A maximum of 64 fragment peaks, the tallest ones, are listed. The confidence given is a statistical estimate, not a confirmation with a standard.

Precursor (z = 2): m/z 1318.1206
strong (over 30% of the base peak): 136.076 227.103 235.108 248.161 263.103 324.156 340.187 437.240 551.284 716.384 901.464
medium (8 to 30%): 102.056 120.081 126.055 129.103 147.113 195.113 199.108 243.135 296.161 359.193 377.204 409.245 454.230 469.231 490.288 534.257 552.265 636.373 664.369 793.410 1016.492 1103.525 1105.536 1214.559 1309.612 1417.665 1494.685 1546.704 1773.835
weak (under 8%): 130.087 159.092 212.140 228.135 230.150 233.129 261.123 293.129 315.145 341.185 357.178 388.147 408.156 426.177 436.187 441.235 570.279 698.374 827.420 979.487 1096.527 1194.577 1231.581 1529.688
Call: DFYPPEINIEWQSN[Deamidated]GQPELETK
Estimated probability: 0.99
Other contenders: none
Formula: C119H171N27O41; Explained intensity: 85%; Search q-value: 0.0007; Observed mass: 2634.227 Da
Fragment assignments: y1 at 147.113, y2 at 248.161, y3 at 377.204, y4 at 490.288, y6 at 716.384, y8 at 901.464, y9 at 1016.492, y10 at 1103.525, y11 at 1231.581, y12 at 1417.665, y13 at 1546.704, y15 at 1773.835, y19++ at 1105.536, b2 at 263.103, y1-H2O at 129.103, y1-NH3 at 130.087, y2-H2O at 230.150, y3-H2O at 359.193, y6-H2O at 698.374, y7-NH3 at 827.420, y11-NH3 at 1214.559, y13-NH3 at 1529.688, y19-H2O++ at 1096.527, b3-H2O at 408.156, a2 at 235.108, precursor-NH3++ at 1309.612, internal-PP at 195.113, internal-PE-CO at 199.108, internal-PE at 227.103, internal-IN at 228.135, internal-YP-CO at 233.129, internal-EI at 243.135, internal-YP at 261.123, internal-WQ at 315.145, internal-PPE at 324.156, internal-PEI at 340.187, internal-EIN at 357.178, internal-QSN[Deamidated]G at 388.147, internal-PPEI at 437.240, internal-PEIN at 454.230, internal-PELE at 469.231, internal-PPEIN at 551.284, internal-PELET at 570.279, internal-PPEINI at 664.369, Imm-E at 102.056, Imm-F at 120.081, Imm-Y at 136.076, Imm-W at 159.092

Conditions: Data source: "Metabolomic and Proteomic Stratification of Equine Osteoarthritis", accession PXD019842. The biological material was derived from Equus caballus. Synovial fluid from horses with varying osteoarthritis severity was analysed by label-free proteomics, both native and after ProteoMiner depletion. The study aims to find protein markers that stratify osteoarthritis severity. Experimental condition: material: synovial fluid; extract: native (no depletion). Proteolytic enzyme: trypsin. The experiment used Q Exactive as its mass spectrometer.